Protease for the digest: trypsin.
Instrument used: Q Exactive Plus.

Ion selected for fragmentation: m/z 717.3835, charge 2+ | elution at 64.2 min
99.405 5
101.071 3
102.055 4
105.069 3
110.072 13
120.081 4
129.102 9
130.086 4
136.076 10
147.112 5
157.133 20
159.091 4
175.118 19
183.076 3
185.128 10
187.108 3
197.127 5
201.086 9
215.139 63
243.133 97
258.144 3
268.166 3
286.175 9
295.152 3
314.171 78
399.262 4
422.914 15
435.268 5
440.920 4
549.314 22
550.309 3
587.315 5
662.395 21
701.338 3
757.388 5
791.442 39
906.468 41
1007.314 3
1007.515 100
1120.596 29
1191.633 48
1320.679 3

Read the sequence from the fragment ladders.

Precursor m/z = 717.3835, charge = 2+, neutral mass = 1432.752 Da.

We read the y series from the C-terminus, starting from water plus a proton (19.018):
y1 175.118: +156.100 = R
y3 435.268: +260.150 = a gap that fits F + L/I (order open)
y4 549.314: +114.046 = N
y5 662.395: +113.081 = L/I
y6 791.442: +129.047 = E
y7 906.468: +115.026 = D
y8 1007.515: +101.047 = T
y9 1120.596: +113.081 = L/I
y10 1191.633: +71.037 = A
y11 1320.679: +129.046 = E
Interval from the last y ion to the full peptide (MH+): 113.08 = L/I

In the b series, reading runs from the N-terminus and begins at a proton (1.007):
b2 243.133: +242.126 = a gap that fits E + L/I, or K + N (order open)
b3 314.171: +71.038 = A

From these steps alone: LEALTDELN[260.150]R. Leu and Ile weigh the same, so both are written L.

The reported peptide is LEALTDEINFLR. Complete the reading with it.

260.150: FL, 260.152 by calculation
Peptide mass: 1432.756 Da (calculated).

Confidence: very high, 99%
Identified fragments: 102.06 = immonium E, 120.08 = immonium F, 157.13 = AL-CO internal, 175.12 = y(1), 183.08 = EA-H2O internal, 185.13 = AL internal, 201.09 = EA internal, 215.14 = a(2), 243.13 = b(2), 286.18 = a(3), 314.17 = b(3), 435.27 = y(3), 549.31 = y(4), 587.32 = y(10)-H2O²⁺, 662.40 = y(5), 791.44 = y(6), 906.47 = y(7), 1007.52 = y(8), 1120.60 = y(9), 1191.63 = y(10), 1320.68 = y(11)